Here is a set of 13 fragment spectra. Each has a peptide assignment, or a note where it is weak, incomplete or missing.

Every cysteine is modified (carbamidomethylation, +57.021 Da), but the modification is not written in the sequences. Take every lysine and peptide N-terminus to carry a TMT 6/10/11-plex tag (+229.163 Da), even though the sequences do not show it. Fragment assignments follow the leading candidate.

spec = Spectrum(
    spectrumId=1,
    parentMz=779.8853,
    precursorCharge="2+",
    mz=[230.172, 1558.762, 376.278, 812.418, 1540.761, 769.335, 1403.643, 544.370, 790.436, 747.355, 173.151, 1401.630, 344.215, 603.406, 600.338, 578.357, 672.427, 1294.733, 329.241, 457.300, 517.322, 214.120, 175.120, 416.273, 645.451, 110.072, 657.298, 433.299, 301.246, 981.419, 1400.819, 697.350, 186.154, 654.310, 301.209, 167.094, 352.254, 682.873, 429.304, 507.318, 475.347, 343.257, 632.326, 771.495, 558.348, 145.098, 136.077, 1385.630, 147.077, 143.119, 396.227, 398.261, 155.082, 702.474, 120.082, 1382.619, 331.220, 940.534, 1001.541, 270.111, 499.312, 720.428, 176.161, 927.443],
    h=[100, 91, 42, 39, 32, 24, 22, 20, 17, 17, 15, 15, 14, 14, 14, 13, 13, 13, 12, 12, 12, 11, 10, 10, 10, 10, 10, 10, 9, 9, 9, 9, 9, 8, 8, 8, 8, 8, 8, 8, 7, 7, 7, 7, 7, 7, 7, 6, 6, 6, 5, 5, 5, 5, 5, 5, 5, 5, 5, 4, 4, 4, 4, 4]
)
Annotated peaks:
whole tag	230.172
parent	1558.762
y(1)	376.278
y(5)	812.418
b(4)	747.355
y(3)	578.357
b(6)	981.419
y(4)-H2O	697.350
y(2)	507.318
b(3)	632.326
b(1)	331.220
y(6)	927.443
Likeliest peptide: TWDDPDAMK plus a sodium ion in place of a proton (+21.982 Da), site not determined
Posterior probability: 90%
Lower-ranked matches: none
Source protein: ABC-type transporter, periplasmic component: NitT family (H16_A0359, Q0KER1)
Organism: Cupriavidus necator
Precursor neutral mass: 1557.756 Da

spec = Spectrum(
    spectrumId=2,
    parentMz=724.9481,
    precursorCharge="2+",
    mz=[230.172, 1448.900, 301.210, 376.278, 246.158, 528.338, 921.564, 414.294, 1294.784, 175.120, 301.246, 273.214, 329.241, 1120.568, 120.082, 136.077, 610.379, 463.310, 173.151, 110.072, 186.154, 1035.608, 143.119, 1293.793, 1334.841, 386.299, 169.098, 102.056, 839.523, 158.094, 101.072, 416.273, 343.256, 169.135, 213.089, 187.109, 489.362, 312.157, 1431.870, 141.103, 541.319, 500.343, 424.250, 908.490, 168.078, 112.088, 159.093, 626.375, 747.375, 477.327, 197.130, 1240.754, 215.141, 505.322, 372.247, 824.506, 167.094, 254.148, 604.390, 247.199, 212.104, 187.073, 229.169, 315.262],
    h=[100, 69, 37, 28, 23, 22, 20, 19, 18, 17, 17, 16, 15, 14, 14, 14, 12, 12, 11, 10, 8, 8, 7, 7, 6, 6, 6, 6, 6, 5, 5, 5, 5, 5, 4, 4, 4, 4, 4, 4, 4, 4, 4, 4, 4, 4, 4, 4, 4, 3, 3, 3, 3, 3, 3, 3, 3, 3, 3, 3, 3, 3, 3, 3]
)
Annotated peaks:
whole tag	230.172
parent	1448.900
b(1)	301.210
y(1)	376.278
b(3)	528.338
y(6)	921.564
b(2)	414.294
a(1)	273.214
F immonium	120.082
y(3)	610.379
y(2)	463.310
y(7)	1035.608
a(2)	386.299
b(6)	839.523
a(3)	500.343
y(5)	824.506
Likeliest peptide: AINPTLFSK
Posterior probability: 99%
Lower-ranked matches: none
Source protein: Probable extra-cytoplasmic solute receptor (H16_A2772, Q0K820)
Organism: Cupriavidus necator
Precursor neutral mass: 1447.882 Da

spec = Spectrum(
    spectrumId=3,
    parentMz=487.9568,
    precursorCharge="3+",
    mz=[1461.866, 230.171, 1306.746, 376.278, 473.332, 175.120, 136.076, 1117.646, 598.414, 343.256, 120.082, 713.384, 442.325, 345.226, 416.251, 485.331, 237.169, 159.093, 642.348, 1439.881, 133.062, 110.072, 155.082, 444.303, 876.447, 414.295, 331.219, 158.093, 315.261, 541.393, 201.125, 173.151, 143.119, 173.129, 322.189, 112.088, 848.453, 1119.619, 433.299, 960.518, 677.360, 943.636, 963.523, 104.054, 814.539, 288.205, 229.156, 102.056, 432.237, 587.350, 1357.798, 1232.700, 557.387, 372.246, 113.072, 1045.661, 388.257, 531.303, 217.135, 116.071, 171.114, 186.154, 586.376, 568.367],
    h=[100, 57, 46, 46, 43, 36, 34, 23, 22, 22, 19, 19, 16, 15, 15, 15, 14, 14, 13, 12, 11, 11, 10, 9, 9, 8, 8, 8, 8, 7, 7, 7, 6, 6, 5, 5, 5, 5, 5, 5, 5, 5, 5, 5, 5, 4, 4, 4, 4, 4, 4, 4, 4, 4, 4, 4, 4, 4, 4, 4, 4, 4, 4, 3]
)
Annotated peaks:
parent	1461.866
whole tag	230.171
y(1)	376.278
y(2)	473.332
Y immonium	136.076
b(4)	713.384
b(1)	416.251
y(2)(2+)	237.169
W immonium	159.093
b(3)	642.348
b(5)	876.447
a(5)	848.453
E immonium	102.056
a(1)	388.257
Likeliest peptide: WPEAYLPK
Posterior probability: 85%
Lower-ranked matches: none
Precursor neutral mass: 1460.849 Da

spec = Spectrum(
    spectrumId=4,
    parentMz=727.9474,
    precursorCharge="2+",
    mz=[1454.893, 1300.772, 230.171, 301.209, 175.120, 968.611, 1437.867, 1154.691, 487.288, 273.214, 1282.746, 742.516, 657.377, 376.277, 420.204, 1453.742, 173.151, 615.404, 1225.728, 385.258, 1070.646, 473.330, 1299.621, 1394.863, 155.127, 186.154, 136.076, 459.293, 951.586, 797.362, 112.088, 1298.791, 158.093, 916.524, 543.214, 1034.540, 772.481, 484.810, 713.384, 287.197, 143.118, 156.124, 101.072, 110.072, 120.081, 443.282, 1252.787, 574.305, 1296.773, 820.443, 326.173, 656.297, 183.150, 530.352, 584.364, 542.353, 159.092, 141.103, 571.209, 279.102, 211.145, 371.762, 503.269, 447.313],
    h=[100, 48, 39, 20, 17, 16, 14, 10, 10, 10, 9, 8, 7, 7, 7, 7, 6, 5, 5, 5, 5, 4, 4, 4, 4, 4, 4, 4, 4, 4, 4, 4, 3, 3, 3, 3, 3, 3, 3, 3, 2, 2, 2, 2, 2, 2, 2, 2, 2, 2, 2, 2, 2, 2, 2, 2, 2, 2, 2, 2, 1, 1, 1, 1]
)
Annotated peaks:
parent	1454.893
whole tag	230.171
b(1)	301.209
y(1)	175.120
y(6)	968.611
y(7)	1154.691
b(2)	487.288
a(1)	273.214
y(4)	742.516
y(3)	385.258
b(5)	1070.646
a(2)	459.293
y(6)-NH3	951.586
R-NH3 immonium	112.088
y(1)-NH3	158.093
y(6)(2+)	484.810
b(4)	713.384
internal PEK	584.364
W immonium	159.092
y(4)(2+)	371.762
Likeliest peptide: AWPEKPIR
Posterior probability: 95%
Lower-ranked matches: none
Source protein: Probable extra-cytoplasmic solute receptor (H16_B0766, Q0K361)
Organism: Cupriavidus necator
Precursor neutral mass: 1453.880 Da

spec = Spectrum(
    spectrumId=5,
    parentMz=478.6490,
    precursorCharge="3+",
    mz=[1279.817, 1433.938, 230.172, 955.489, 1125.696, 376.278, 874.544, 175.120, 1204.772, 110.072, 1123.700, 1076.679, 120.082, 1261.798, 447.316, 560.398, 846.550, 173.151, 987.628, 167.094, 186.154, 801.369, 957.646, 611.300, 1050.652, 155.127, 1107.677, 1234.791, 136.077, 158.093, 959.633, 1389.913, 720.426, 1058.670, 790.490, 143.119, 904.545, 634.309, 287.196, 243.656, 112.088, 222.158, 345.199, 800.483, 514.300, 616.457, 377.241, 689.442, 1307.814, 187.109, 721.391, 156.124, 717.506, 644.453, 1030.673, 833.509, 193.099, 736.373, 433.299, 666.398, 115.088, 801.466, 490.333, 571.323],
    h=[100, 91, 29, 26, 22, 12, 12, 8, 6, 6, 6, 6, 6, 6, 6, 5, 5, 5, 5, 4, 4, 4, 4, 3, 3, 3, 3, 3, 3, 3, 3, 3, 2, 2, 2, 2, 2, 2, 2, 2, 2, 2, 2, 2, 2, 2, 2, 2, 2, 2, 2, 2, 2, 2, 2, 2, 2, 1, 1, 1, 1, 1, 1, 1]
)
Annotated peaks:
parent	1433.938
whole tag	230.172
y(1)	376.278
b(4)	874.544
y(2)	447.316
y(3)	560.398
a(4)	846.550
b(5)	987.628
a(5)	959.633
b(6)	1058.670
y(5)	790.490
b(1)	287.196
a(2)	616.457
y(4)	689.442
a(3)	717.506
b(2)	644.453
a(6)	1030.673
Likeliest peptide: GKTELAK
Posterior probability: 90%
Lower-ranked matches: none
Source protein: ATP-dependent Clp protease ATP-binding subunit (clpC2, Q0K1F3)
Organism: Cupriavidus necator
Precursor neutral mass: 1432.925 Da

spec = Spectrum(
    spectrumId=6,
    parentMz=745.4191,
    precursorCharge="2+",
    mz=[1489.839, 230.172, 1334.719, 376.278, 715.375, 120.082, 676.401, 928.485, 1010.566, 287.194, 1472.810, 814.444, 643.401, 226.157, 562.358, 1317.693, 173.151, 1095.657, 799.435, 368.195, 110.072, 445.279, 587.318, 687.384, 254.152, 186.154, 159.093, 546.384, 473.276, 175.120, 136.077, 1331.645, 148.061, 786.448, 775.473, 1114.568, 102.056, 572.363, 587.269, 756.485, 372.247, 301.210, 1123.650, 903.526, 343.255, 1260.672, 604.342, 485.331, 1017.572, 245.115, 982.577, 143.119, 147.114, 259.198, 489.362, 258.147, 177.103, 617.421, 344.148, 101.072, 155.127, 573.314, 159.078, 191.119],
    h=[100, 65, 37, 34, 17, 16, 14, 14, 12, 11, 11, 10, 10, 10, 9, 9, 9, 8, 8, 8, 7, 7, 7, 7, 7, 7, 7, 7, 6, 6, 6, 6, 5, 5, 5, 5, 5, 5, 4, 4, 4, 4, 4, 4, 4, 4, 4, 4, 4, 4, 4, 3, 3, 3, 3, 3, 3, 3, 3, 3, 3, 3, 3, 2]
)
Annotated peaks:
parent	1489.839
whole tag	230.172
y(1)	376.278
b(4)	715.375
y(3)	676.401
b(6)	928.485
b(1)	287.194
b(5)	814.444
y(2)	562.358
a(2)	445.279
b(3)	587.318
a(4)	687.384
W immonium	159.093
b(2)	473.276
a(5)	786.448
y(4)	775.473
b(7)	1114.568
y(5)	903.526
y(6)	1017.572
a(1)	259.198
Q immonium	101.072
Likeliest peptide: GWNQVNWK
Posterior probability: 99%
Lower-ranked matches: none
Precursor neutral mass: 1488.824 Da

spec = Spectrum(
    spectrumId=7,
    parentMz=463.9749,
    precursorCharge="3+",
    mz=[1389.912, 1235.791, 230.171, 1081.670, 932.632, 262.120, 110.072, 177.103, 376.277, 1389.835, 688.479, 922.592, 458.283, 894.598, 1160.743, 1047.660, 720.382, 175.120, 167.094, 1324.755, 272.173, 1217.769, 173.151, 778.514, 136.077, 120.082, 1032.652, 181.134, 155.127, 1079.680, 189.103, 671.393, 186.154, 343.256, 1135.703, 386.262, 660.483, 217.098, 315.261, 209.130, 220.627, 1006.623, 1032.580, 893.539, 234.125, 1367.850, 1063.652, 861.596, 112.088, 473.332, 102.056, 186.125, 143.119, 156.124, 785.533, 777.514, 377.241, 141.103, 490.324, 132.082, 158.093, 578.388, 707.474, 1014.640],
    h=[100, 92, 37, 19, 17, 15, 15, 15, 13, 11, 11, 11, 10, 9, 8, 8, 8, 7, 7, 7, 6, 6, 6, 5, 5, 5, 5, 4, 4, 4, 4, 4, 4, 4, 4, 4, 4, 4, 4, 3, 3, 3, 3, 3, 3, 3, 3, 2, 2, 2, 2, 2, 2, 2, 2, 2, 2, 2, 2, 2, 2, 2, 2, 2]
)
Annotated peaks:
parent	1389.912
whole tag	230.171
y(5)	932.632
y(1)	376.277
b(2)	458.283
y(6)	1047.660
b(1)	343.256
a(1)	315.261
y(4)	861.596
b(6)	1014.640
Likeliest peptide: LDAGAKK
Posterior probability: 50%
Lower-ranked matches: none
Precursor neutral mass: 1388.903 Da

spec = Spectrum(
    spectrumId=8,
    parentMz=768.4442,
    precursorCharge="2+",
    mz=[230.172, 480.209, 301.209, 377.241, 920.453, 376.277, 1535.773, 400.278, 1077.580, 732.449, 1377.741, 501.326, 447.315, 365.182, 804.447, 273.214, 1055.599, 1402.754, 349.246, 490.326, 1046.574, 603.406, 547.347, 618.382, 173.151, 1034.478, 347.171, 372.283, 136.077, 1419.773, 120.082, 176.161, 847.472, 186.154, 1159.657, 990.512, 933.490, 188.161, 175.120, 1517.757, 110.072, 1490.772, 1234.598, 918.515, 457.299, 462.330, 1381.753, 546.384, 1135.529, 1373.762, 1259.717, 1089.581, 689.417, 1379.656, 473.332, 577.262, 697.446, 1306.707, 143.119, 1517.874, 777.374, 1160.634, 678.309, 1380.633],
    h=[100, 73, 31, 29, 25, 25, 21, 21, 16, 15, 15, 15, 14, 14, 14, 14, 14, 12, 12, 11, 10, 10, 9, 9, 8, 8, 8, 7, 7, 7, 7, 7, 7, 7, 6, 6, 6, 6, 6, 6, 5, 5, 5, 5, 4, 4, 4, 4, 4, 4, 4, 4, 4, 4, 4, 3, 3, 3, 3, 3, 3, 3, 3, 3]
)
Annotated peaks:
whole tag	230.172
b(1)	377.241
y(1)	376.277
y(5)	732.449
y(2)	447.315
b(6)	804.447
a(1)	349.246
b(2)	490.326
y(9)	1046.574
y(4)	603.406
b(3)	547.347
b(4)	618.382
F immonium	120.082
y(6)	847.472
y(10)	1159.657
b(8)	990.512
b(7)	933.490
y(7)	918.515
a(2)	462.330
y(3)	546.384
b(9)	1089.581
b(5)	689.417
Likeliest peptide: FLGAADEGVAK
Posterior probability: 99%
Lower-ranked matches: none
Source protein: Dihydrolipoyl dehydrogenase (odhL, P52992)
Organism: Cupriavidus necator
Precursor neutral mass: 1534.874 Da

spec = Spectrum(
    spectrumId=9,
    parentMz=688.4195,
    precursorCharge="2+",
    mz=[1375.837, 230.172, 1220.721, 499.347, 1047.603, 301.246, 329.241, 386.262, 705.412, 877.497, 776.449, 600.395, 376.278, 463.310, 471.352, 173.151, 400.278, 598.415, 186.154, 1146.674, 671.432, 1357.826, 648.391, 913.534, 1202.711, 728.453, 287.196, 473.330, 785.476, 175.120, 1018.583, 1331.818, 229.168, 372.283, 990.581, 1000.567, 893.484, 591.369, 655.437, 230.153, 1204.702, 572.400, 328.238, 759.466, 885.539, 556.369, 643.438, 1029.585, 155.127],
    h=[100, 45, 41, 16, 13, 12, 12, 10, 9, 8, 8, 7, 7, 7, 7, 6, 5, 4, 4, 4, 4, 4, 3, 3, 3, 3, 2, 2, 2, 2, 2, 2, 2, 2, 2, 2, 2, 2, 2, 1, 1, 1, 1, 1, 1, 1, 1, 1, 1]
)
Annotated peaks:
parent	1375.837
whole tag	230.172
b(3)	499.347
y(9)	1047.603
a(1)	301.246
b(1)	329.241
b(2)	386.262
y(5)	705.412
y(7)	877.497
y(6)	776.449
b(4)	600.395
y(1)	376.278
y(2)	463.310
a(3)	471.352
b(5)	671.432
y(4)	648.391
b(8)	913.534
b(6)	728.453
b(7)	785.476
y(8)	990.581
b(9)	1000.567
y(3)	591.369
a(4)	572.400
a(8)	885.539
a(5)	643.438
y(9)-H2O	1029.585
Likeliest peptide: VGLTAGGQSK
Posterior probability: 99%
Lower-ranked matches: none
Source protein: Ysc84 actin-binding domain-containing protein (H16_A0495, Q0KEC6)
Organism: Cupriavidus necator
Precursor neutral mass: 1374.824 Da

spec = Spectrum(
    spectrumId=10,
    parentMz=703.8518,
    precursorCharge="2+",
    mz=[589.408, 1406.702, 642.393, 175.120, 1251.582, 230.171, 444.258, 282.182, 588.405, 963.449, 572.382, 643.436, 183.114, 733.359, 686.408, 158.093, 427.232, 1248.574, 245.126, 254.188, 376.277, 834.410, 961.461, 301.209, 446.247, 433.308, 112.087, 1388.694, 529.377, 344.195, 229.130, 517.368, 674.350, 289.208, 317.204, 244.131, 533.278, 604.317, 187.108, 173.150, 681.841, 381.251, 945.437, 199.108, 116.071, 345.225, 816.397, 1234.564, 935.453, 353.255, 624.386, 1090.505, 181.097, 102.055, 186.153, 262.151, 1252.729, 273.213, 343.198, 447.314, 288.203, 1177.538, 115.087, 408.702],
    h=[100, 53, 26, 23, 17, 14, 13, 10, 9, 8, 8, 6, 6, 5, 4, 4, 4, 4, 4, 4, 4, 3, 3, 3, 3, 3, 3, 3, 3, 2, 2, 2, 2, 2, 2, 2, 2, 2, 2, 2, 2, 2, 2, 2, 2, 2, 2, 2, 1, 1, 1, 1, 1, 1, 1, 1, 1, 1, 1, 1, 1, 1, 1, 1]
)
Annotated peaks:
parent	1406.702
y(1)	175.120
whole tag	230.171
y(4)	444.258
b(7)	963.449
b(5)	733.359
y(1)-NH3	158.093
y(4)-NH3	427.232
b(6)	834.410
y(9)	961.461
b(2)	446.247
R-NH3 immonium	112.087
y(2)-NH3	229.130
y(6)	674.350
a(1)	289.208
b(1)	317.204
b(3)	533.278
b(4)	604.317
b(7)-H2O	945.437
b(6)-H2O	816.397
a(7)	935.453
y(10)	1090.505
E immonium	102.055
Likeliest peptide: SESAQ(deam)TEPTAR
Posterior probability: 99%
Lower-ranked matches: none
Source protein: Uncharacterized conserved protein (H16_A2820, Q0K7X3)
Organism: Cupriavidus necator
Precursor neutral mass: 1405.689 Da

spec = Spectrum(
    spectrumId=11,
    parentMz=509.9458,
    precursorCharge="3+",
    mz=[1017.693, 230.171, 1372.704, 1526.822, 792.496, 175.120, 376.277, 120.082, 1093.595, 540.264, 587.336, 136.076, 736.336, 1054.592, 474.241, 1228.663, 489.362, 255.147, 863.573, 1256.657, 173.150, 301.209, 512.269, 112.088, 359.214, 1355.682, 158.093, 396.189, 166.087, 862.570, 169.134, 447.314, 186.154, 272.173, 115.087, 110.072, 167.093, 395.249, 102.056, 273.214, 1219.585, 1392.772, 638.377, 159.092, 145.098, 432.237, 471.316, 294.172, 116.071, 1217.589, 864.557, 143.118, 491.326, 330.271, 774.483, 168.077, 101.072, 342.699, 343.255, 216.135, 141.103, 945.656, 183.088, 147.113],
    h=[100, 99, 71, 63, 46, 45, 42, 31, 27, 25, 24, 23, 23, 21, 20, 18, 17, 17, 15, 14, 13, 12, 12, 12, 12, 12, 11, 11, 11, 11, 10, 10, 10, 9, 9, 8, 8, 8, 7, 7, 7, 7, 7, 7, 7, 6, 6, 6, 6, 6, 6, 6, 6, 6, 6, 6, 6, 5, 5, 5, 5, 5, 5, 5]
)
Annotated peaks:
whole tag	230.171
y(4)	792.496
y(1)	175.120
F immonium	120.082
b(5)	1093.595
Y immonium	136.076
b(4)	736.336
y(6)	1054.592
b(2)	474.241
a(6)	1228.663
y(2)-NH3	255.147
b(6)	1256.657
R-NH3 immonium	112.088
b(1)	359.214
y(1)-NH3	158.093
y(2)	272.173
E immonium	102.056
y(4)-H2O	774.483
Likeliest peptide: EDFDKYPR
Posterior probability: 99%
Lower-ranked matches: none
Source protein: Pantothenate synthetase (panC, Q0K7I6)
Organism: Cupriavidus necator
Precursor neutral mass: 1526.816 Da

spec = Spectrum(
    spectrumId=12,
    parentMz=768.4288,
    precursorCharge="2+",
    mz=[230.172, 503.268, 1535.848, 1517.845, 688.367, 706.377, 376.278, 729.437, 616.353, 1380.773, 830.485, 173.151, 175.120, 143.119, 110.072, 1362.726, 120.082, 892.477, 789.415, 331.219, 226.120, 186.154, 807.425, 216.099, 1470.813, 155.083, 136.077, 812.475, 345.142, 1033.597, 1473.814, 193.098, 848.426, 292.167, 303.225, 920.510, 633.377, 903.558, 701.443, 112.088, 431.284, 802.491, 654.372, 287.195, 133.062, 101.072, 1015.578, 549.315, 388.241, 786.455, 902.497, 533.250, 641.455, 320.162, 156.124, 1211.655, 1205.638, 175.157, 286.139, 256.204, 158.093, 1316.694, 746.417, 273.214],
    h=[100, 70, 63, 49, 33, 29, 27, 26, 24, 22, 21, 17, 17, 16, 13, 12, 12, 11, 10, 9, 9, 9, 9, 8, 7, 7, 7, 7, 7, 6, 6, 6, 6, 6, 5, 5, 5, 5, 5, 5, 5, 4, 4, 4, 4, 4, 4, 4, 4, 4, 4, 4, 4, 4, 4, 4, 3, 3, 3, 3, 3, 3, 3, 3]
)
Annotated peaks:
whole tag	230.172
b(3)	503.268
parent	1535.848
y(4)-H2O	688.367
y(4)	706.377
y(1)	376.278
b(5)	729.437
b(4)	616.353
b(6)	830.485
y(5)-H2O	789.415
b(1)	331.219
y(5)	807.425
b(6)-H2O	812.475
y(7)	1033.597
a(1)	303.225
y(6)	920.510
a(5)	701.443
a(6)	802.491
y(7)-H2O	1015.578
b(2)	388.241
y(6)-H2O	902.497
y(9)	1205.638
internal GDI	286.139
Likeliest peptide: TGDILTP(ox)GCK
Posterior probability: 75%
Lower-ranked matches: none
Precursor neutral mass: 1534.843 Da

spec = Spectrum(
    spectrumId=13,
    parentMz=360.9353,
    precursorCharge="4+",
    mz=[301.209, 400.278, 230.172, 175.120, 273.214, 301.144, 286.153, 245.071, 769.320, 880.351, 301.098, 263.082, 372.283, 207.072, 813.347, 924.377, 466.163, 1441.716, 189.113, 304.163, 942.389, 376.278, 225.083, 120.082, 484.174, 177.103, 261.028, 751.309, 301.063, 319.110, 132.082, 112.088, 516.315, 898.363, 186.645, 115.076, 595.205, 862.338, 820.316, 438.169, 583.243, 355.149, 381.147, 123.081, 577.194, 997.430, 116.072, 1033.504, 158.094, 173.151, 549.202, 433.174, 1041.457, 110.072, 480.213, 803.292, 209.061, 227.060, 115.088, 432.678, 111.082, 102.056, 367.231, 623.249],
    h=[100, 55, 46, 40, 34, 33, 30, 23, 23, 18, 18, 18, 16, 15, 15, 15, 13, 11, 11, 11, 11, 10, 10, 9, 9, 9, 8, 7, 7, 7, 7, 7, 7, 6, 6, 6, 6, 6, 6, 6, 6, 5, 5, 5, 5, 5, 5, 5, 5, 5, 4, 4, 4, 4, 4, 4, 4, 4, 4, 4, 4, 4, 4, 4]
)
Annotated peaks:
b(1)	301.209
b(2)	400.278
whole tag	230.172
y(1)	175.120
a(1)	273.214
y(2)-H2O	286.153
a(2)	372.283
y(7)	813.347
y(8)-H2O	924.377
y(2)	304.163
y(8)	942.389
R-NH3 immonium	112.088
y(1)-NH3	158.094
y(9)	1041.457
E immonium	102.056
y(5)-H2O	623.249
Likeliest peptide: AVVEATLGEER with a calcium ion in place of two protons (+37.947 Da); the site is not settled
Posterior probability: 90%
Lower-ranked matches: none
Source protein: 30S ribosomal protein S1 (rpsA, Q0KDH6)
Organism: Cupriavidus necator
Precursor neutral mass: 1439.712 Da

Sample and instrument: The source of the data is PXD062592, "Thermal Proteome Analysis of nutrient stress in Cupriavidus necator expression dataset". Derived from Cupriavidus necator H16. Enzyme used for proteolysis: trypsin. The peptides were measured on Q Exactive. Note that fragments of known charge are reported as if singly charged.